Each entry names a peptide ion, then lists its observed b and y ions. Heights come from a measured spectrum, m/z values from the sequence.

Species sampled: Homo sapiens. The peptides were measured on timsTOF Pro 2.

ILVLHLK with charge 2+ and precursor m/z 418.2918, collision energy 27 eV
227.175 [42] b2
260.197 [43] y2
326.244 [25] b3
397.256 [100] y3
510.340 [59] y4
576.387 [36] b5
609.408 [65] y5
722.492 [71] y6

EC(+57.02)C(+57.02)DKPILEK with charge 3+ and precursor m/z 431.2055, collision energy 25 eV
276.155 [100] y2
364.239 [78] y6²⁺
389.239 [43] y3
501.768 [61] y8²⁺
502.324 [67] y4
599.376 [39] y5
727.471 [58] y6
842.498 [18] y7
1002.529 [20] y8

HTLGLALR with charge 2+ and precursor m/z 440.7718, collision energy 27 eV
239.114 [49] b2
288.203 [65] y2
529.346 [68] y5
593.341 [27] b6
642.430 [100] y6

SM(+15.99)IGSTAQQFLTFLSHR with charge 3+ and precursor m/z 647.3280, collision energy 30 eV
348.159 [65] b3
399.210 [19] y3
437.251 [27] y7²⁺
512.294 [50] y4
659.362 [70] y5
664.297 [38] b7
760.410 [79] y6
768.402 [80] y13²⁺
796.913 [96] y14²⁺
853.455 [100] y15²⁺
873.494 [65] y7
1020.562 [85] y8
1067.483 [71] b10
1148.621 [74] y9
1276.680 [46] y10
1281.614 [42] b12

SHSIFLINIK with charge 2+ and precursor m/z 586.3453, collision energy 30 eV
374.240 [71] y3
425.214 [66] b4
487.324 [91] y4
572.283 [63] b5
600.408 [56] y5
685.367 [83] b6
747.476 [41] y6
860.560 [40] y7
912.494 [72] b8
947.592 [100] y8

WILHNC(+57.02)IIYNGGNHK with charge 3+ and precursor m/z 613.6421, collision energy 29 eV
451.728 [56] y8²⁺
455.236 [80] y4
469.239 [100] b7²⁺
512.258 [36] y5
626.300 [53] y6
664.357 [45] b5
713.836 [76] y12²⁺
770.378 [58] y13²⁺
789.364 [10] y7
824.387 [42] b6
902.448 [38] y8
937.471 [46] b7

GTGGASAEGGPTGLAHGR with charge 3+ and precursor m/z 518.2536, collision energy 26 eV
344.156 [49] b5
440.236 [6] y4
461.746 [85] y10²⁺
553.320 [65] y5
610.342 [100] y6
631.268 [50] b8
808.442 [35] y8
922.485 [62] y10
1051.528 [60] y11

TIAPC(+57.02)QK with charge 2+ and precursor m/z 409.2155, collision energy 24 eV
275.171 [46] y2
286.176 [32] b3
435.202 [65] y3
532.255 [100] y4
603.292 [79] y5
716.376 [39] y6